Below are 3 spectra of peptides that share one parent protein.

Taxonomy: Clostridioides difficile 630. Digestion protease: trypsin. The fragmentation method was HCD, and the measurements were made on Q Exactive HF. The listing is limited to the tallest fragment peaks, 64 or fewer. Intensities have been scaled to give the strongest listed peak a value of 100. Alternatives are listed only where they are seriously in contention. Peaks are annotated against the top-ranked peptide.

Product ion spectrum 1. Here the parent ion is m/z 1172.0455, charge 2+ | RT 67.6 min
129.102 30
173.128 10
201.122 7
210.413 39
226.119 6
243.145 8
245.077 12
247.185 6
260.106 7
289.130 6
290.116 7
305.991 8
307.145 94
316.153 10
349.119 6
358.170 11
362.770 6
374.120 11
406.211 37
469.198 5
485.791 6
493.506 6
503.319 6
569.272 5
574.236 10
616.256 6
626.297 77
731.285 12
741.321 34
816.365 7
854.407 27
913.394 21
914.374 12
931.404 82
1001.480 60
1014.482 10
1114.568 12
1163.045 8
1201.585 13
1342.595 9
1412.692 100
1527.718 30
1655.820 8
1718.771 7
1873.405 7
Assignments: 307.15 (y2), 406.21 (y3), 569.27 (y4), 626.30 (y5), 741.32 (y6), 854.41 (y7), 1001.48 (y8), 1114.57 (y9), 1201.59 (y10), 1412.69 (y12), 1527.72 (y13), 1655.82 (y14), 1014.48 (y17(2+)), 201.12 (b2), 316.15 (b3), 574.24 (b5), 816.37 (b7), 931.40 (b8), 1342.60 (b12), 129.10 (y1-H2O), 290.12 (y2-NH3), 913.39 (b8-H2O), 914.37 (b8-NH3), 173.13 (a2), 1163.05 (prec-H2O(2+)), 243.15 (internal NK), 245.08 (internal DE), 260.11 (internal VC(cam)), 358.17 (internal NKD), 374.12 (internal DEE)
Top candidate: SIDEENKDPNSIFLDGYVC(cam)K
How sure: confident

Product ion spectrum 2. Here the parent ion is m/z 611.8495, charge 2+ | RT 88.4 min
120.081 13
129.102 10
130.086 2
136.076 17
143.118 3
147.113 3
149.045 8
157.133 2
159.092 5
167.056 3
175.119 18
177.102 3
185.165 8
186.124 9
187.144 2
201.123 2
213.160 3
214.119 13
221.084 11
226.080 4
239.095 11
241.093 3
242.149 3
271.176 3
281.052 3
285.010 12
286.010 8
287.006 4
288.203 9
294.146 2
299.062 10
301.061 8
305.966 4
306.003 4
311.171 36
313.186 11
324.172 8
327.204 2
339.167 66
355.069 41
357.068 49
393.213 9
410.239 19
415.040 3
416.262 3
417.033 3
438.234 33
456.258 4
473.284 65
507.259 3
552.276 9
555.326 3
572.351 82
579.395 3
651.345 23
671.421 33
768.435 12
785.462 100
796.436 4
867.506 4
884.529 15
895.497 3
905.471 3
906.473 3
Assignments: 175.12 (y1), 288.20 (y2), 416.26 (y3), 473.28 (y4), 572.35 (y5), 671.42 (y6), 785.46 (y7), 884.53 (y8), 226.08 (b2), 339.17 (b3), 438.23 (b4), 552.28 (b5), 651.35 (b6), 271.18 (y2-NH3), 456.26 (y4-NH3), 555.33 (y5-NH3), 768.44 (y7-NH3), 867.51 (y8-NH3), 311.17 (a3), 410.24 (a4), 185.17 (internal LV-CO), 186.12 (internal VN-CO), 213.16 (internal LV), 214.12 (internal VN), 242.15 (internal QL), 313.19 (internal VNV), 327.20 (internal NLV)
Top candidate: (pyro)-QNLVNVVGQLR
How sure: confident

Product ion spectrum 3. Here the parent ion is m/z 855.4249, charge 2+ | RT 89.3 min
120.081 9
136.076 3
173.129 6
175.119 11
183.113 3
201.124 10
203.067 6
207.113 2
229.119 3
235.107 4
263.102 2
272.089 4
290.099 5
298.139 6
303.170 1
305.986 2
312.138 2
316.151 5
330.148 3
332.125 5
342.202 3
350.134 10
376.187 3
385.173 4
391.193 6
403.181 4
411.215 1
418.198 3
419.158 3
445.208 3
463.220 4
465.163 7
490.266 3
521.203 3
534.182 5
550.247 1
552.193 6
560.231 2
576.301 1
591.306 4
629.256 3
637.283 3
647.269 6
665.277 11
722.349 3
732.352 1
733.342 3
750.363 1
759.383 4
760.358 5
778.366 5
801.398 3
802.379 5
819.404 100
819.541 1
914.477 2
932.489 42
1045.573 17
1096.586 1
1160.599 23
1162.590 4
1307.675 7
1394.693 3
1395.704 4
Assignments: 175.12 (y1), 391.19 (y3), 490.27 (y4), 591.31 (y5), 722.35 (y6), 819.40 (y7), 932.49 (y8), 1045.57 (y9), 1160.60 (y10), 1307.68 (y11), 1394.69 (y12), 201.12 (b2), 316.15 (b3), 403.18 (b4), 550.25 (b5), 665.28 (b6), 778.37 (b7), 801.40 (y7-H2O), 802.38 (y7-NH3), 914.48 (y8-H2O), 183.11 (b2-H2O), 298.14 (b3-H2O), 385.17 (b4-H2O), 647.27 (b6-H2O), 760.36 (b7-H2O), 173.13 (a2), 637.28 (a6), 750.36 (a7), 203.07 (internal SD), 207.11 (internal SF-CO), 229.12 (internal DI), 235.11 (internal SF), 263.10 (internal FD), 272.09 (internal SDS-H2O), 290.10 (internal SDS), 312.14 (internal PMT-H2O), 330.15 (internal PMT), 332.13 (internal DSF-H2O), 342.20 (internal DIL), 350.13 (internal DSF), 376.19 (internal FDI), 463.22 (internal SFDI), 465.16 (internal DSFD), 120.08 (immonium F), 1395.70 (y12 M+1)
Top candidate: LSDSFDILPMTVSER
How sure: confident

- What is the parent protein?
  Single-stranded DNA-binding protein (ssb, Q17ZY1).

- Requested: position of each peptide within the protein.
  LSDSFDILPMTVSER (42-56), QNLVNVVGQLR (66-76), SIDEENKDPNSIFLDGYVCK (99-118).

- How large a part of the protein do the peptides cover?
  46 of 211 amino acid residues (22%).